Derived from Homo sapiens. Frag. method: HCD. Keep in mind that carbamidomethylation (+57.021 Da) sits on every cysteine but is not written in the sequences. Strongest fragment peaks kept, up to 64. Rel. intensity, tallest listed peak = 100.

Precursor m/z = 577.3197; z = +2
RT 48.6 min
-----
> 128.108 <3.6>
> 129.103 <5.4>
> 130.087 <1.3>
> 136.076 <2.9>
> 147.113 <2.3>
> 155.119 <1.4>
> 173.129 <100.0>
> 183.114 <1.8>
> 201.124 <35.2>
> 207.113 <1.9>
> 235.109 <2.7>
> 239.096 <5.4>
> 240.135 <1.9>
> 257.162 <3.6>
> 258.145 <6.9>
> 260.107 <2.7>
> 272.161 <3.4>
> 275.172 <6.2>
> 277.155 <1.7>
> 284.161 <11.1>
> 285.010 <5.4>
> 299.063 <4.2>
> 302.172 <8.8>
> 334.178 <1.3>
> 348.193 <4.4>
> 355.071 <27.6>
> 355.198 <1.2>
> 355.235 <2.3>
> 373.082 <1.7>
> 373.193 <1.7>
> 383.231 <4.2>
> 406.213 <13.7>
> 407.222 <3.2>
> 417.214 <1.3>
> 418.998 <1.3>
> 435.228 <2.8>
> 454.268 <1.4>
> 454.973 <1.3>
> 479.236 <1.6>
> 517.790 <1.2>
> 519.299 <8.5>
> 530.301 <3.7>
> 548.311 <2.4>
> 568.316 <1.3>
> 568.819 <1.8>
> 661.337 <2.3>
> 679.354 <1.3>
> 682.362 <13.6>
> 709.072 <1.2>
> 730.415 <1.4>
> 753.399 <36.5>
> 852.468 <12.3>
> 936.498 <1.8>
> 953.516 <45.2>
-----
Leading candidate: TVTVAYLMQK
Confidence in the match: 99%
Modified residues: none | Elemental formula: C52H88N12O15S | Precursor mass error: +3.1 ppm | Measured neutral mass: 1152.625 Da
Peak assignments:
y1: 147.11
y2: 275.17
y3: 406.21
y4: 519.30
y5: 682.36
y6: 753.40
y7: 852.47
y8: 953.52
b2: 201.12
b3: 302.17
y1-18: 129.10
y1-17: 130.09
y2-18: 257.16
y2-17: 258.15
y8-17: 936.50
y9-18^2+: 517.79
b2-18: 183.11
b3-18: 284.16
b4-18: 383.23
b5-18: 454.27
b7-18: 730.42
a2: 173.13
prec-18^2+: 568.32
internal AY-28: 207.11
internal AY: 235.11
internal MQ: 260.11
internal TVA: 272.16
internal YL: 277.16
internal VAY: 334.18
internal AYL: 348.19
internal LMQ: 373.19
internal TVAY: 435.23
internal AYLM: 479.24
imm. Y: 136.08
prec-18^2+ isotope: 568.82